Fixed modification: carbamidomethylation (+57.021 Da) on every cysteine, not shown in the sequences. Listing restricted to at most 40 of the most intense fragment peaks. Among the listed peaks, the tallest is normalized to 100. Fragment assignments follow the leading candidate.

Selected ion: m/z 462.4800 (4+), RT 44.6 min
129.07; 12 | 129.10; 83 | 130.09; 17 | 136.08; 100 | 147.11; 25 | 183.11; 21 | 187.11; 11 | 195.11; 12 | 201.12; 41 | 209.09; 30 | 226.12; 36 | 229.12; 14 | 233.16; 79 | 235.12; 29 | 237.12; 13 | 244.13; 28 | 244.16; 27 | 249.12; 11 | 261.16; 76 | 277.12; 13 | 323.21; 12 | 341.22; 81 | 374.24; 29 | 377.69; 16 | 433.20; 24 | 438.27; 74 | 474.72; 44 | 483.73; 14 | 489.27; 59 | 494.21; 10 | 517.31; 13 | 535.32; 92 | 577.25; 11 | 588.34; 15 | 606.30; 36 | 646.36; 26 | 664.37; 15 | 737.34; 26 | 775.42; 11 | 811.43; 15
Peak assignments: {"147.11": "y1 +K", "261.16": "y2 +N", "374.24": "y3 +L", "489.27": "y4 +D", "588.34": "y5 +V", "129.07": "b2 +AG", "606.30": "b6", "737.34": "b7 +M", "433.20": "b8++ +Q", "483.73": "b9++ +T", "129.10": "y1-H2O", "130.09": "y1-NH3", "244.13": "y2-NH3", "226.12": "b5-H2O++", "474.72": "b9-H2O++", "201.12": "int EV-CO", "229.12": "int EV", "235.12": "int PH", "494.21": "int PHMQ", "136.08": "Y immonium"}
ID: AGDKPHMQTYEVDLNK as its M+1 isotope
Certainty: 90%
Other candidates: none close
Modifications: none
Explained intensity: 55%
From protein: Succinate dehydrogenase [ubiquinone] iron-sulfur subunit, mitochondrial (SDHB, P21912)
Residues: 52-67
Protein's organism: Homo sapiens
Precursor neutral mass: 1845.891 Da (M+1 peak)

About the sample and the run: In terms of species, the sample is from Homo sapiens. The proteins were cleaved with trypsin. The peptide ions were fragmented by HCD.